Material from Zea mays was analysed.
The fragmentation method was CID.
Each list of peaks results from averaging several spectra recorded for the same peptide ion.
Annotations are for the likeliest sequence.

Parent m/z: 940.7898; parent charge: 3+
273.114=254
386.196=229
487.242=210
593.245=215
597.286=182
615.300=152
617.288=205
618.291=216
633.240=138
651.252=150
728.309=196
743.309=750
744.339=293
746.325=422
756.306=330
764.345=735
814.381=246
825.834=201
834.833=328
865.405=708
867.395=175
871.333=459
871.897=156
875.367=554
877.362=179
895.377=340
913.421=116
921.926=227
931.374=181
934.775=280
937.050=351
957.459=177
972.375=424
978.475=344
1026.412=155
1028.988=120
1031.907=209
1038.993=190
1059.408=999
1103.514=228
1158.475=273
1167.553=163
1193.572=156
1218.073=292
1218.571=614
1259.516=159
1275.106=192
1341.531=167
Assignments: 617.288 -> y5, 764.345 -> y6, 865.405 -> y7, 978.475 -> y8, 1193.572 -> y10, 597.286 -> y10^2+, 957.459 -> y17^2+, 1038.993 -> y18^2+, 1103.514 -> y19^2+, 1167.553 -> y20^2+, 1218.073 -> y21^2+, 273.114 -> b3, 386.196 -> b4, 487.242 -> b5, 615.300 -> b6, 744.339 -> b7, 814.381 -> b15^2+, 921.926 -> b17^2+, 1028.988 -> b19^2+, 913.421 -> b17-NH3^2+, 934.775 -> precursor-H2O^3+, 1218.571 -> y21^2+ isotope
Sequences that fit:
* SGQITQEYDQHLGAVNTITFVDNNR, probability 0.90
Formula: C120H186N36O43 | Intensity explained: 44% | Bonds covered: 11 of 24 | Order not fixed by the main ion series: S1-Q3, D9-V15, N16-T17, V21-R25